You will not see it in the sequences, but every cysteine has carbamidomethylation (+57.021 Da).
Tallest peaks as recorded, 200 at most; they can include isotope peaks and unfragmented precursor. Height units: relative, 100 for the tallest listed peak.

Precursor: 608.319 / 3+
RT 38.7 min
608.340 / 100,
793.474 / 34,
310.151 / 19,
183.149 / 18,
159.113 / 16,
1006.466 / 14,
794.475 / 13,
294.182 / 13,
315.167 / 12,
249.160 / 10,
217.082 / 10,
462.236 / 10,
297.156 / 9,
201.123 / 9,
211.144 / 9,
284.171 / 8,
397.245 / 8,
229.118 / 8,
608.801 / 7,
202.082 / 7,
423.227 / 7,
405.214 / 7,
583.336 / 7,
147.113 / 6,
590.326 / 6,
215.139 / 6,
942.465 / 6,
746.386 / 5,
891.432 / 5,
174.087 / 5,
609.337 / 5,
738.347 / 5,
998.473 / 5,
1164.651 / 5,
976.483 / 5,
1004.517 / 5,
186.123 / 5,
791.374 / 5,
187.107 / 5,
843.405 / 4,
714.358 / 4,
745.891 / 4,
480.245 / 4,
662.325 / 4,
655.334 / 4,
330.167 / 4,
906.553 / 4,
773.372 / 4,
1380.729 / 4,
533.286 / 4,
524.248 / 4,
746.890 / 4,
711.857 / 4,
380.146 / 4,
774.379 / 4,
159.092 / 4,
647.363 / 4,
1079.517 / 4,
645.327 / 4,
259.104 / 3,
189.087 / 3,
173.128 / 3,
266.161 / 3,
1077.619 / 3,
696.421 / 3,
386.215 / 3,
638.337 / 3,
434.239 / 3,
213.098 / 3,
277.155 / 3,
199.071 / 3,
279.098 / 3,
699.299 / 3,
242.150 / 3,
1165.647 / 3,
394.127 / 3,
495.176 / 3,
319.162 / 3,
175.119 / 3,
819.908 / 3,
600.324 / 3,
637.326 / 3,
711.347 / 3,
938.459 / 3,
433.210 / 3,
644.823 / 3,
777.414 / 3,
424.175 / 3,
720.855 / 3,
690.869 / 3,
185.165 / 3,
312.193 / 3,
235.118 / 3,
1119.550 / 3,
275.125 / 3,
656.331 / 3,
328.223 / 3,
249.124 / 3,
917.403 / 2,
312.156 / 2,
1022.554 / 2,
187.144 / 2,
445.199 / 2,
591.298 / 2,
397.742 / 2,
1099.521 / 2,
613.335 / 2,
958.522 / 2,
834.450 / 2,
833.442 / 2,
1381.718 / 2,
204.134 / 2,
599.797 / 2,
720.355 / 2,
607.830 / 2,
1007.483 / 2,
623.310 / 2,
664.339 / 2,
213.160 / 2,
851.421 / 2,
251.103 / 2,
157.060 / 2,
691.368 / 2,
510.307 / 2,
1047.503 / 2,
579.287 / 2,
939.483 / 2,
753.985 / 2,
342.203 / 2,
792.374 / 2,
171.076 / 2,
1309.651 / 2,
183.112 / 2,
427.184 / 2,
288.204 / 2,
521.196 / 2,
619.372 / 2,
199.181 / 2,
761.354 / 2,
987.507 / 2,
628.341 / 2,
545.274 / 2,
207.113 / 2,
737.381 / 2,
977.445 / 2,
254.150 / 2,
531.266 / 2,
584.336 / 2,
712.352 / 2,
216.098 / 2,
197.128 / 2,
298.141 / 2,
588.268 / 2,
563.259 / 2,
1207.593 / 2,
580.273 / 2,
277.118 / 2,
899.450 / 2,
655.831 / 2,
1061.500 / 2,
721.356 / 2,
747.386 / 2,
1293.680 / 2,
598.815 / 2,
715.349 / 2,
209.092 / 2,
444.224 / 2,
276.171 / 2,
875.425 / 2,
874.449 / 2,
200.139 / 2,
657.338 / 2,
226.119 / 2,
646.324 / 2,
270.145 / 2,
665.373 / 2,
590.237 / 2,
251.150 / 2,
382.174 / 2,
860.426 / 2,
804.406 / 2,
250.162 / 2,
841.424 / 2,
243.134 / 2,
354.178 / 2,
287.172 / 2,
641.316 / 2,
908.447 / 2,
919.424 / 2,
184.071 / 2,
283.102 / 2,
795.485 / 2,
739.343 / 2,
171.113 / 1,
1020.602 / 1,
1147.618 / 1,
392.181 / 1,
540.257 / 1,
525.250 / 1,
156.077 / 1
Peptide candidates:
* NSLQSESGNLPLWLHK (prob. 0.99)
Theoretical neutral mass: 1821.9373 Da
Matched intensity: 22%
Backbone bonds with an ion: 13 of 15
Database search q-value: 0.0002
Protein's organism: Homo sapiens
Observed mass: 1821.935 Da
Order taken from the database: N1-S2, W13-L14
Explained peaks:
* 147.113 = y1
* 159.092 = W immonium
* 174.087 = a2
* 184.071 = b2-18
* 202.082 = b2
* 259.104 = internal SGN
* 266.161 = y2-18
* 284.171 = y2
* 287.172 = a3
* 297.156 = b3-18
* 298.141 = b3-17
* 315.167 = b3
* 397.245 = y6^2
* 510.307 = internal LPLW
* 583.336 = y4
* 584.336 = y4 iso1
* 647.363 = internal PLWLH
* 690.869 = y12^2
* 691.368 = y12^2 iso1
* 696.421 = y5
* 745.891 = y13-18^2
* 746.386 = y13-17^2
* 746.890 = y13-17^2 iso1
* 747.386 = y13-17^2 iso2
* 793.474 = y6
* 794.475 = y6 iso1
* 795.485 = y6 iso2
* 906.553 = y7
* 917.403 = b9
* 1020.602 = y8
* 1077.619 = y9
* 1147.618 = y10-17
* 1164.651 = y10
* 1165.647 = y10 iso1
* 1293.680 = y11
* 1380.729 = y12

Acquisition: Material from Homo sapiens was analysed. Experimental condition: strain: HEK-293T; material: cells; genotype: Flag empty vector; treatment: anti-Flag immunoprecipitation; time: 48 h after transfection; extract: Flag M2-agarose pull-down, SDS-PAGE. Protease for the digest: trypsin. Setup: Orbitrap Fusion Lumos, HCD.